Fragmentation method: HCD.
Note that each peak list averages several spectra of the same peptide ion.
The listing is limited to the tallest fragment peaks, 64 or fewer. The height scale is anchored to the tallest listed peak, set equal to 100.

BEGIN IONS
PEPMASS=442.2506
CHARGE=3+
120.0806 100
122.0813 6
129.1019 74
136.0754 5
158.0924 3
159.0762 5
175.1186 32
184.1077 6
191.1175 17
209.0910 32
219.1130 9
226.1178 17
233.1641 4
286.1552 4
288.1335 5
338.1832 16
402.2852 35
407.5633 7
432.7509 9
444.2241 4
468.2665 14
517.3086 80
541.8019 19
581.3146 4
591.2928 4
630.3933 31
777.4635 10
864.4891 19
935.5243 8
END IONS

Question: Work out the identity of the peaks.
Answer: Imm-F (120.0806); y1-NH3 (158.0924); int. AS (159.0762); y1 (175.1186); int. FA-CO (191.1175); int. FA (219.1130); b2-NH3 (226.1178); y3 (402.2852); y7++ (432.7509); b4-NH3 (444.2241); y8++ (468.2665); y4 (517.3086); y9++ (541.8019); y5 (630.3933); y6 (777.4635); y7 (864.4891); y8 (935.5243)

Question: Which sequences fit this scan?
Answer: NKFASFIDKVR (0.99)